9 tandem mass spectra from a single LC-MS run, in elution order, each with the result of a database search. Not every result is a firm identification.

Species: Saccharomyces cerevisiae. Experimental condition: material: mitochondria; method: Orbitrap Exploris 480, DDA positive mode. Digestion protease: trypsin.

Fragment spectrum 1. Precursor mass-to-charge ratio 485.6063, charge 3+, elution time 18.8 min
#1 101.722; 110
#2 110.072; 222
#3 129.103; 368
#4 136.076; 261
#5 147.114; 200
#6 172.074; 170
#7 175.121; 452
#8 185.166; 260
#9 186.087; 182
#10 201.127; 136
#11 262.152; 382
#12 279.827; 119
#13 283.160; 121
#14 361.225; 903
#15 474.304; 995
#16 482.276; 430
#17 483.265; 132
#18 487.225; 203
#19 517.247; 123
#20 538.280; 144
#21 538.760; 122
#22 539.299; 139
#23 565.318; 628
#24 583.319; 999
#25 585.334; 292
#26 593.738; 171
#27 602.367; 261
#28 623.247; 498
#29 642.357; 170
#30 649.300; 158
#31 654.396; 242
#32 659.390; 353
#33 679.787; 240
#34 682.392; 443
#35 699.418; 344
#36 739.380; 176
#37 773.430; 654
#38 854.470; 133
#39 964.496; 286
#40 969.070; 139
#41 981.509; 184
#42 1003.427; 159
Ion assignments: -
Rank 1: unknown

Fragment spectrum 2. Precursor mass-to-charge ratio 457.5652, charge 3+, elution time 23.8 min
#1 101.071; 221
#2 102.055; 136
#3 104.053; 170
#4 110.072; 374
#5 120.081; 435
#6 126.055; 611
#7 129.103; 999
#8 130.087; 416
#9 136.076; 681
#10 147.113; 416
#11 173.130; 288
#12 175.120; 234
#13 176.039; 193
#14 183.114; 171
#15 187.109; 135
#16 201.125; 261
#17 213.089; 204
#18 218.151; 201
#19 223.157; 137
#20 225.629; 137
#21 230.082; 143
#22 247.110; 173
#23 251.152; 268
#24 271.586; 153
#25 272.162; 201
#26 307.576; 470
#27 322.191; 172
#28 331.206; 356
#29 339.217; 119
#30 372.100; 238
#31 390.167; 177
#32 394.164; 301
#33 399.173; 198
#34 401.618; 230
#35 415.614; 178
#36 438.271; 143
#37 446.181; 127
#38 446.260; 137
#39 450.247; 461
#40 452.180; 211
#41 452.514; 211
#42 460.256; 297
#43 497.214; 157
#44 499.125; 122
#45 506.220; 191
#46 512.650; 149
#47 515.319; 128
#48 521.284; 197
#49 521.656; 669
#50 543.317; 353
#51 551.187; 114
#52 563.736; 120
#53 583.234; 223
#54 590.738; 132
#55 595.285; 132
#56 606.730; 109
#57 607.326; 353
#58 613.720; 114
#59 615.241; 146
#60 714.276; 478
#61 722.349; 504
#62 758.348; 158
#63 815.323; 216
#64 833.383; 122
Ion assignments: -
Rank 1: not identified

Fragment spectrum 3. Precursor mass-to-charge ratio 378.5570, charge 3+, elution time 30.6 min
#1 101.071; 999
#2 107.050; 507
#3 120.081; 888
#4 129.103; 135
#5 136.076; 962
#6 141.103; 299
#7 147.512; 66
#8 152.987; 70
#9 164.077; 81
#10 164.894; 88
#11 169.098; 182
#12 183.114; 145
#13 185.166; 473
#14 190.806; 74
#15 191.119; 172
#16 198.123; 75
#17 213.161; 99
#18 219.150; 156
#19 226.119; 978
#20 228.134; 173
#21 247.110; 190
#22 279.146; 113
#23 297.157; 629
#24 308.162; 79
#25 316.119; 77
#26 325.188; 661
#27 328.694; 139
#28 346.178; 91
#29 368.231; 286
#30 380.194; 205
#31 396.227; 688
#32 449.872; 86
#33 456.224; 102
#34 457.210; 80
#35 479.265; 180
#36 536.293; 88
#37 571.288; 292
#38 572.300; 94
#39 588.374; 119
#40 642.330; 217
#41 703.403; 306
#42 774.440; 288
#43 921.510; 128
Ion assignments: -
Rank 1: unknown

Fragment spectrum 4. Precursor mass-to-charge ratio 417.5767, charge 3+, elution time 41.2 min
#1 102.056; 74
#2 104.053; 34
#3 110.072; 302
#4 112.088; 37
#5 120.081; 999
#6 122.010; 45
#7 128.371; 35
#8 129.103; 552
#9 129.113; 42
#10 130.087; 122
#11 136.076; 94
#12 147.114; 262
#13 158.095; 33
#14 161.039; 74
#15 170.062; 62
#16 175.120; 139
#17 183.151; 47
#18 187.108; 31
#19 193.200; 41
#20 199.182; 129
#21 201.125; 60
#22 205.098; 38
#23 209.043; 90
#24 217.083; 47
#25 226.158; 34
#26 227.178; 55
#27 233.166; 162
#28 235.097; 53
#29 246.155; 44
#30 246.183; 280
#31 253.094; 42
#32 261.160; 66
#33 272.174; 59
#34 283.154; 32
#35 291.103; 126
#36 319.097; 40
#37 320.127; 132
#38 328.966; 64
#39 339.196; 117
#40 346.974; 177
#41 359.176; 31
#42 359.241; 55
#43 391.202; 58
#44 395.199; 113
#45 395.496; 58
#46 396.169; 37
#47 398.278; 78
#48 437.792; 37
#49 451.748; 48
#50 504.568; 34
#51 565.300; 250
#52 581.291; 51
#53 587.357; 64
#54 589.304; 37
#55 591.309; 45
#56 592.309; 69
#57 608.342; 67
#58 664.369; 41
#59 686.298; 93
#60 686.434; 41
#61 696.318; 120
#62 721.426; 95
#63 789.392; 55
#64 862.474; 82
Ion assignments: -
Rank 1: unknown

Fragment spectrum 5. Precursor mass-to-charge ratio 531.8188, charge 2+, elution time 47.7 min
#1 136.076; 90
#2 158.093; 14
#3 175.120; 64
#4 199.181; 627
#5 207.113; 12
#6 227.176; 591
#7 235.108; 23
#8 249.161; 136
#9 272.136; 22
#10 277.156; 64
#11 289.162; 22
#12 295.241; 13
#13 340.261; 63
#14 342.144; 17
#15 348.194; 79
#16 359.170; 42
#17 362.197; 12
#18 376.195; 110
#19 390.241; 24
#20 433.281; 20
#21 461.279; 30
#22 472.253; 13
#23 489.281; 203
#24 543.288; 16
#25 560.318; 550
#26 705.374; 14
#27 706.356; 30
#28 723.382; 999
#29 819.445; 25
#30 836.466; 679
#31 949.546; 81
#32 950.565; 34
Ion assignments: -
Rank 1: no peptide assigned

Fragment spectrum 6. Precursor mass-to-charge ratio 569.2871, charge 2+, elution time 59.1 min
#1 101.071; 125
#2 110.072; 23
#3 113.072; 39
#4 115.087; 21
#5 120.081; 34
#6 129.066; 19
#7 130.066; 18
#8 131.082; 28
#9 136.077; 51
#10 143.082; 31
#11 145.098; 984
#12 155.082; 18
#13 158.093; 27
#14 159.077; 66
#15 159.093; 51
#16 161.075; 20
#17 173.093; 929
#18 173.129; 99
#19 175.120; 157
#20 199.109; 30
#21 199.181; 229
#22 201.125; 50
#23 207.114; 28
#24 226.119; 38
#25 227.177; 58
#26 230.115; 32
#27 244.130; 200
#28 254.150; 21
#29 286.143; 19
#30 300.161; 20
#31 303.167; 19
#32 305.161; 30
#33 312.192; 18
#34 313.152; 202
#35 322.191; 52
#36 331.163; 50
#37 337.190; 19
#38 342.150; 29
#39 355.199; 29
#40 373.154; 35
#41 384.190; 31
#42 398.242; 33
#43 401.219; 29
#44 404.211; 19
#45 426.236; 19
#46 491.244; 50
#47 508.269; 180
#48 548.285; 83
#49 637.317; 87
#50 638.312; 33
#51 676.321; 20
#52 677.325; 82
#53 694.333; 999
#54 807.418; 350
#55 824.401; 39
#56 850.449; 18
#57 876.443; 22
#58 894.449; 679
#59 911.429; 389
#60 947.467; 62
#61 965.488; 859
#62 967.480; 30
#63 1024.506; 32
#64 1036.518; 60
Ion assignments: -
Rank 1: no confident match

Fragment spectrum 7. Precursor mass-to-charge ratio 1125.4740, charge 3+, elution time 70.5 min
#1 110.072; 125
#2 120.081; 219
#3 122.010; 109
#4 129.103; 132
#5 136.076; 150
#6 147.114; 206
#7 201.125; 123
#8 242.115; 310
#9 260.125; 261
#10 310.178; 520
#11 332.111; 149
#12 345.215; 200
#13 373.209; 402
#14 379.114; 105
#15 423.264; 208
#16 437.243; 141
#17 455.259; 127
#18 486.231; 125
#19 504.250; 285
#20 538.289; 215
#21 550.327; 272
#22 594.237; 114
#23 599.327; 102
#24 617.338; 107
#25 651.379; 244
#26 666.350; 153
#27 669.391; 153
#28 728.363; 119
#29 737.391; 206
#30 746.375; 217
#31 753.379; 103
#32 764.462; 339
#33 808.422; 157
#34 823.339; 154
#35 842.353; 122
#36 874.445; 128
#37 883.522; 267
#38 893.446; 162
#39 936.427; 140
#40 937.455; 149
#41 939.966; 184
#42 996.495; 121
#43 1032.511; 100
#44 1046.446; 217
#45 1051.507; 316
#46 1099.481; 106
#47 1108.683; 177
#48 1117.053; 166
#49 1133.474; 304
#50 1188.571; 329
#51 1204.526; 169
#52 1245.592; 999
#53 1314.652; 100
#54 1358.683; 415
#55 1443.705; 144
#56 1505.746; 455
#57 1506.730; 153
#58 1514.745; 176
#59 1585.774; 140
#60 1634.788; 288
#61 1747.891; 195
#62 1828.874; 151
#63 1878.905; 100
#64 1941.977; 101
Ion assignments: -
Rank 1: no confident match

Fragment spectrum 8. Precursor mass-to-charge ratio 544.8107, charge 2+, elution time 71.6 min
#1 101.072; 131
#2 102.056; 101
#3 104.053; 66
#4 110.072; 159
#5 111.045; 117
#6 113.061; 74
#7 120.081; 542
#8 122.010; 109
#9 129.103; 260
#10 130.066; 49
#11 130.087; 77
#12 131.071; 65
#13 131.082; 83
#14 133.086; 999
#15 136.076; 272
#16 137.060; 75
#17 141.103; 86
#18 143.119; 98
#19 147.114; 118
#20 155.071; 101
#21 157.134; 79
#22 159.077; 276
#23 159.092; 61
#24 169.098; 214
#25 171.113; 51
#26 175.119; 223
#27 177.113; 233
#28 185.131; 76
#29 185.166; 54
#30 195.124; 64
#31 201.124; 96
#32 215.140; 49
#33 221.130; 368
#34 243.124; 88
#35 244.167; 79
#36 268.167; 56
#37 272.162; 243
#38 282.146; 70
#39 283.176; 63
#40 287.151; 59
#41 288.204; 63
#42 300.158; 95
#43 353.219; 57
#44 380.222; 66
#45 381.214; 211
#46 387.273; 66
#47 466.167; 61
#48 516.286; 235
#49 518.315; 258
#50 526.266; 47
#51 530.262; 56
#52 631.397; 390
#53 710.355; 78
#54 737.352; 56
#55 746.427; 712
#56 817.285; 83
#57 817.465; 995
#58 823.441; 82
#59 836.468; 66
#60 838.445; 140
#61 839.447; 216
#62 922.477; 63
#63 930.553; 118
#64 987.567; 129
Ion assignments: -
Rank 1: no reliable match

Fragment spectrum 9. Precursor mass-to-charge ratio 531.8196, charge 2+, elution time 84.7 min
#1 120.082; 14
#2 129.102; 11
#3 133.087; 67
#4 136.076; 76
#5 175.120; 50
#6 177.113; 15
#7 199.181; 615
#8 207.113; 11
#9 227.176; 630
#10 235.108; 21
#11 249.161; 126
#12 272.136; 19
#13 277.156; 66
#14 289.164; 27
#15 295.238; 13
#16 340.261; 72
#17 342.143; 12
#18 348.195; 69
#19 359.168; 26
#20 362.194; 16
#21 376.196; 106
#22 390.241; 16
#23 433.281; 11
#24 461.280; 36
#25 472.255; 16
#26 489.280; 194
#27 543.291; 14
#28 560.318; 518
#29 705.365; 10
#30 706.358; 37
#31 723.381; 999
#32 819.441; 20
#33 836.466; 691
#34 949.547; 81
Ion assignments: -
Rank 1: unidentified